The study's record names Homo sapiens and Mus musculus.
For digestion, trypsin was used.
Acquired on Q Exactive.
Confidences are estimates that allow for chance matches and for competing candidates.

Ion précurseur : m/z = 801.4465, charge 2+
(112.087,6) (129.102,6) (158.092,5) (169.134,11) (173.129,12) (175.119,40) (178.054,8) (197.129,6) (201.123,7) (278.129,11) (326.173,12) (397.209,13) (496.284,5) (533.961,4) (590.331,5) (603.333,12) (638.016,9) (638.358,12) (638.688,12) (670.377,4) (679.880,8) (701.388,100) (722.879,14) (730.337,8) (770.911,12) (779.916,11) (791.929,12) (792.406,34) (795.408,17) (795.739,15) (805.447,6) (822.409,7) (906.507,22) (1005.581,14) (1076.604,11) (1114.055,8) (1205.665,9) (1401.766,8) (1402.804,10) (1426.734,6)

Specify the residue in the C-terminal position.
That is arginine (R).

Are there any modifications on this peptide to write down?
No modifications to list.

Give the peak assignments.
ion	m/z
y13^2	701.388
y1	175.119
y8	906.507
y9	1005.581
int PVEA	397.209
y11^2	603.333
int PVE	326.173
a2	173.129
int VP-28	169.134
y10	1076.604
y11	1205.665
y13	1401.766
b2	201.123
y7	805.447
int VP	197.129
imm R-17	112.087
y5	590.331
y1-17	158.092

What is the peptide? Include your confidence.
TVPVEAVTSKTSNIR - 99%

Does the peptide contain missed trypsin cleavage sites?
Number missed: 1, directly after K10.

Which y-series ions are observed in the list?
y1, y5, y7, y8, y9, y10, y11 and y13.

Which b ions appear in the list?
b2.